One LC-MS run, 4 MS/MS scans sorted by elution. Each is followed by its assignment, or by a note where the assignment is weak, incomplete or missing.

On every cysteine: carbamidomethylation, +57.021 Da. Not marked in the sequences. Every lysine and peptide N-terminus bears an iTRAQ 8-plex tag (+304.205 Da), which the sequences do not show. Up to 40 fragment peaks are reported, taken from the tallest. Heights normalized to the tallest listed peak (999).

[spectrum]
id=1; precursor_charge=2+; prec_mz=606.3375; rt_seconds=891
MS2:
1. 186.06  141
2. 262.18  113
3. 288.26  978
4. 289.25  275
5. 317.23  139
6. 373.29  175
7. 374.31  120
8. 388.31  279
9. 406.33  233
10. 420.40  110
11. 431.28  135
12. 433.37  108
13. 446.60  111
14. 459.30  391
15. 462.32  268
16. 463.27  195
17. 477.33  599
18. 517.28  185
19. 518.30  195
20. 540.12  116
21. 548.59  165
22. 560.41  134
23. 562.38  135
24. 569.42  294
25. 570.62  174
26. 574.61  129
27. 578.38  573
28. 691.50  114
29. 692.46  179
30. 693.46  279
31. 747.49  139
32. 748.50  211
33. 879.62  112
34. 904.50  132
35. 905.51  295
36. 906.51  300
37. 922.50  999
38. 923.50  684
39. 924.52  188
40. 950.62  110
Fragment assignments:
288.26,y2
462.32,y4
548.59,b2
906.51,b6-18
Call: WGTTSSLR
Conf.: 0.25
Other candidates: nothing close

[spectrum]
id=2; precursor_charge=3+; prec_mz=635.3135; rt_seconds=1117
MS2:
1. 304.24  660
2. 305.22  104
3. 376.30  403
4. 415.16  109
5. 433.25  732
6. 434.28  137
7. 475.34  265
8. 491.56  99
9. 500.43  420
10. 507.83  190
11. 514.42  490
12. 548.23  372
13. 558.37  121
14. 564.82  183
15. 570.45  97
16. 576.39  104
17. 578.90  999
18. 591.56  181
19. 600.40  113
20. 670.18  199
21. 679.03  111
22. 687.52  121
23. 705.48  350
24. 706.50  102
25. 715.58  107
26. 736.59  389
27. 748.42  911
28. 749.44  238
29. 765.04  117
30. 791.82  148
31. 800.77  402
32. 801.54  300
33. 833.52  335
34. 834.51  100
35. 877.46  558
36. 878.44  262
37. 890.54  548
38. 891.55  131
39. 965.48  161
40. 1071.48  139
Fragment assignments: no assignments
Call: unassigned

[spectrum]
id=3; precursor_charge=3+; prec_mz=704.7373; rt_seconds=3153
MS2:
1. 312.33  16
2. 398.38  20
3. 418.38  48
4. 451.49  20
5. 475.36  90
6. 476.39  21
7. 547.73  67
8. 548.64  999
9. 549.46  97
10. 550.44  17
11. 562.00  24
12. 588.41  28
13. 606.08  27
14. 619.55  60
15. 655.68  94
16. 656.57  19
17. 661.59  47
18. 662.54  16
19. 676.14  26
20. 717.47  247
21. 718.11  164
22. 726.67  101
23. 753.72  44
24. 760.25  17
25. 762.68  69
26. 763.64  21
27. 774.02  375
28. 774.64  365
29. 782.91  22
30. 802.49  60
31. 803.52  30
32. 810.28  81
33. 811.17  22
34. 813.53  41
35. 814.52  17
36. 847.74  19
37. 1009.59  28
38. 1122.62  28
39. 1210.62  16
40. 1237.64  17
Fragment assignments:
418.38,b1
451.49,y1
548.64,y2
549.46,y2 isotope
562.00,b8^2+
619.55,b9^2+
661.59,y3
662.54,y3 isotope
676.14,b10^2+
717.47,b11-18^2+
726.67,b11^2+
762.68,y4
763.64,y4 isotope
774.02,b12-18^2+
1009.59,b7
1122.62,b8
1237.64,b9
Call: ITGCDSAIDLTLPK
Conf.: 0.80
Other candidates: nothing close

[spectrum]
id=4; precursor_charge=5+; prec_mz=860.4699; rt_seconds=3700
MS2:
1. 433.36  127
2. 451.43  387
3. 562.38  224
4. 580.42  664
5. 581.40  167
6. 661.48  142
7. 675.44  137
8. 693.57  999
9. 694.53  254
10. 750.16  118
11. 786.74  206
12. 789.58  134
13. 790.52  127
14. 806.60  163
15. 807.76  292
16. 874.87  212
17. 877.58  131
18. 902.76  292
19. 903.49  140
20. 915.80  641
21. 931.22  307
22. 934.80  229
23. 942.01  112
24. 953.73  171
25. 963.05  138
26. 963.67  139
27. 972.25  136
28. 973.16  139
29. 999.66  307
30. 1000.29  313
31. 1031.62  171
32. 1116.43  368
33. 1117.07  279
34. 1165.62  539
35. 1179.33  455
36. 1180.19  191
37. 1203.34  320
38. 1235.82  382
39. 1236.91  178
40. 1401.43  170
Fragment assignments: no assignments
Call: not identified

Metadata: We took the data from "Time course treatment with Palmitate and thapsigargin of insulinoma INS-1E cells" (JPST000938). The material is from Rattus rattus. Sample conditions: material: INS-1E insulinoma cells; strain: INS-1E. Digestion was done with trypsin. Which instrument and fragmentation? LTQ Orbitrap Velos and CID. Low-resolution MS/MS; allow 0.5 m/z on fragment masses.